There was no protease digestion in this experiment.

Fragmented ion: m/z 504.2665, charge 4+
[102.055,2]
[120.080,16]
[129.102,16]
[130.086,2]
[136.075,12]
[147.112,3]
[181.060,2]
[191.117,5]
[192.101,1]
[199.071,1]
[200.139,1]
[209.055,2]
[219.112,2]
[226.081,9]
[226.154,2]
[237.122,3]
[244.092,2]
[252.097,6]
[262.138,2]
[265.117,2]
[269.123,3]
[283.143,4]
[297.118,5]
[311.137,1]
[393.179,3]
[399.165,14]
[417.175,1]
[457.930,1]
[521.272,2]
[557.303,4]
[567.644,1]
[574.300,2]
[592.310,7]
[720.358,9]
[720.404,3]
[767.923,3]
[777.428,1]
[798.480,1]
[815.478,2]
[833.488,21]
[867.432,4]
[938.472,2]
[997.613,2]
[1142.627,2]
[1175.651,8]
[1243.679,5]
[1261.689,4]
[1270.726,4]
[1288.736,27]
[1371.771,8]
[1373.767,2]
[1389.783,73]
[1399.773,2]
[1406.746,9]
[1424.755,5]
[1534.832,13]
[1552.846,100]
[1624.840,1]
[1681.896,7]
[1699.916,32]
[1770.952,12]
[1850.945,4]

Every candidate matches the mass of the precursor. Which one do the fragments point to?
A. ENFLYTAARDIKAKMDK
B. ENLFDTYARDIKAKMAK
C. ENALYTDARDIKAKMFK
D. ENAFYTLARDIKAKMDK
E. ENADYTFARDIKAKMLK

It's D: ENAFYTLARDIKAKMDK.

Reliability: 0.99
Matched peaks:
- y13+, 1552.846
- y12+, 1389.783
- y14+, 1699.916
- y11+, 1288.736
- y7+, 833.488
- y1-H2O+, 129.102
- imm(F), 120.080
- y13-H2O+, 1534.832
- imm(Y), 136.075
- y15+, 1770.952
- b2-H2O+, 226.081
- y10+, 1175.651
- y12-H2O+, 1371.771
- y5+, 592.310
- y14-H2O+, 1681.896
- internal-AF-CO, 191.117
- b3-H2O+, 297.118
- internal-FY-CO, 283.143
- y11-H2O+, 1270.726
- y1+, 147.112
- y13-H2O++, 767.923
- y3+, 393.179
- internal-YT-CO, 237.122
- y6+, 720.404
- y7-H2O+, 815.478
- b2+, 244.092
- a1+, 102.055
- y2+, 262.138
- y5-H2O+, 574.300
- internal-AF, 219.112
- internal-YT, 265.117
- y4+, 521.272
- y1-NH3+, 130.086
- internal-FY, 311.137
- internal-KA, 200.139